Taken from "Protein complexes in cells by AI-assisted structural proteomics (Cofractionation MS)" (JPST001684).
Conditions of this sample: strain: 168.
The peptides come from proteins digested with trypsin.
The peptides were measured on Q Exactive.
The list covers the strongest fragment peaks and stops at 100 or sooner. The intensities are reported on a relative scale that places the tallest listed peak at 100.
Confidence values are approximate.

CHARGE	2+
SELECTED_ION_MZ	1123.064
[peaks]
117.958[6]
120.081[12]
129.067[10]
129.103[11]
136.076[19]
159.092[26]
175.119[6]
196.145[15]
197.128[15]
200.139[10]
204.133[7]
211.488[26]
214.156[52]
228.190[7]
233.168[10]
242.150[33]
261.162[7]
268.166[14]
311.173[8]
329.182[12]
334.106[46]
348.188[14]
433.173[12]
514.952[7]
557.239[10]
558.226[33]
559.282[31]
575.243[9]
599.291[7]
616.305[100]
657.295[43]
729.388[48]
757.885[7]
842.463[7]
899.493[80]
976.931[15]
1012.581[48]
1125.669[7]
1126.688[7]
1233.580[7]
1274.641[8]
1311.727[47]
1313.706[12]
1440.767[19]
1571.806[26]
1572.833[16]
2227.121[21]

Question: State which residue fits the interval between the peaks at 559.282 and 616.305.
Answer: Gap of 57.023 observed, consistent with residue mass 57.021 for glycine (G).

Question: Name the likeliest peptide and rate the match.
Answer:
1. QISMDVMEGEIIGLLGPNGSGK	99%

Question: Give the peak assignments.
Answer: 204.133 -> y(2)+ | 348.188 -> y(4)+ | 559.282 -> y(6)+ | 616.305 -> y(7)+ | 729.388 -> y(8)+ | 842.463 -> y(9)+ | 899.493 -> y(10)+ | 1012.581 -> y(11)+ | 1125.669 -> y(12)+ | 1311.727 -> y(14)+ | 1440.767 -> y(15)+ | 1571.806 -> y(16)+ | 242.150 -> b(2)+ | 329.182 -> b(3)+ | 575.243 -> b(5)+ | 129.103 -> y(1)-H2O+ | 311.173 -> b(3)-H2O+ | 557.239 -> b(5)-H2O+ | 558.226 -> b(5)-NH3+ | 657.295 -> b(6)-NH3+ | 214.156 -> a(2)+ | 268.166 -> int LGP | 334.106 -> int SMD | 433.173 -> int SMDV

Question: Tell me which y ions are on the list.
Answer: y2, y4, y6, y7, y8, y9, y10, y11, y12, y14, y15 and y16.

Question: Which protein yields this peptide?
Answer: Uncharacterized ABC transporter ATP-binding protein YdbJ (ydbJ, P96605), residues 23 to 44.

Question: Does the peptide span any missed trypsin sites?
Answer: Missed cleavages: none.

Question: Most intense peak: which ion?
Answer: m/z 616.305 is assigned as y(7)+, that is, the last 7 residues (GPNGSGK), charge 1+.